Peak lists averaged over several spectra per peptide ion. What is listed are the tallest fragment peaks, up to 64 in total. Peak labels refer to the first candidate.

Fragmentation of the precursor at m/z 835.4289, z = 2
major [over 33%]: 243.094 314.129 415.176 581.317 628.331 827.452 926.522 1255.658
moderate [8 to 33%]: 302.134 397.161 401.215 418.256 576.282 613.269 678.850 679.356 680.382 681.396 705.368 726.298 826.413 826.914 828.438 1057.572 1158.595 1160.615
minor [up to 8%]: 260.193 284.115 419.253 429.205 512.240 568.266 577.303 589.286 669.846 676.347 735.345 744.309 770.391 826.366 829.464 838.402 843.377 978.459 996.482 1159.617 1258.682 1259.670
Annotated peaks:
  260.193 y2 +LK
  418.256 y4 +GT
  581.317 y5 +Y
  680.382 y6 +V
  827.452 y7 +F
  926.522 y8 +V
  1057.572 y9 +M
  1158.595 y10 +T
  1255.658 y11 +P
  628.331 y11^2+
  678.850 y12^2+ +T
  243.094 b2 +[+42.0106]-AE
  314.129 b3 +A
  415.176 b4 +T
  613.269 b6 +PT
  744.309 b7 +M
  843.377 b8 +V
  669.846 y12-H2O^2+
  705.368 y13-H2O^2+
  770.391 y14-NH3^2+
  397.161 b4-H2O
  726.298 b7-H2O
  826.413 p-H2O^2+
  826.914 p-NH3^2+
  284.115 EAT-H2O internal
  302.134 EAT internal
  429.205 PTMV internal
  576.282 PTMVF internal
  419.253 y4 isotope
  681.396 y6 isotope
  1159.617 y10 isotope
Putative IDs: {"[+42.0106]-AEATPTMVFVYGTLK": "very strong"}
Molecular formula: C77H120N16O23S | Cleavages seen: 11 of 14 | Order not shown by the fragments: A1-E2, G12-T13, L14-K15

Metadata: Sample origin: Zea mays. Peptides were fragmented with CID.